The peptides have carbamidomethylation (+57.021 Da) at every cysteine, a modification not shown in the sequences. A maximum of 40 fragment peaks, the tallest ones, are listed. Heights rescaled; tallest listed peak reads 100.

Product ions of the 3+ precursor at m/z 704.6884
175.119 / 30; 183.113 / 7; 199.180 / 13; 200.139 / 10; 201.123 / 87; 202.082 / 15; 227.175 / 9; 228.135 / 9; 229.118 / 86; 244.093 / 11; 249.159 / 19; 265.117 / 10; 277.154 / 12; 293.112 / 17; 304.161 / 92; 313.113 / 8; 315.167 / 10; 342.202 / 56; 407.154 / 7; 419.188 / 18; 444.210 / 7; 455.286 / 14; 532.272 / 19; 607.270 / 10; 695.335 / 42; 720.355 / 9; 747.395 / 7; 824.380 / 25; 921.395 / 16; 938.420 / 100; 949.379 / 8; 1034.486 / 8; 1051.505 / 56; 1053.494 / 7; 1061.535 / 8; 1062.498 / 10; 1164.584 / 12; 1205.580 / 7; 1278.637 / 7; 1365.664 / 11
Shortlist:
1) DLILYESNIINEYIDER (confidence 0.99)
Chemical formula: C94H146N22O33 | Monoisotopic mass: 2111.0423 Da | Precursor error: +0.5 ppm | Share of listed intensity explained: 92% | Organism: Cupriavidus metallidurans | Order not fixed by the main ion series: D1-L2, Y5-E6
Interpreted peaks: y1 175.119 | int LI-CO 199.180 | int NI-CO 200.139 | a2 201.123 | int SN 202.082 | int LI 227.175 | int NI 228.135 | b2 229.118 | int NE 244.093 | int LY-CO 249.159 | int YE-CO 265.117 | int LY 277.154 | int YE 293.112 | y2 304.161 | int SNI 315.167 | b3 342.202 | int NEY 407.154 | y3 419.188 | int ESNI 444.210 | b4 455.286 | y4 532.272 | y5 695.335 | b6 747.395 | y6 824.380 | y7-NH3 921.395 | y7 938.420 | y8-NH3 1034.486 | y8 1051.505 | y9 1164.584 | y10 1278.637 | y11 1365.664

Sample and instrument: Source species: Cupriavidus metallidurans CH34. Recorded for this sample: medium: Tris-buffered mineral salt medium with sodium gluconate. Cleavage enzyme: trypsin. The instrument in this experiment was Orbitrap Exploris 480; ions were fragmented by HCD.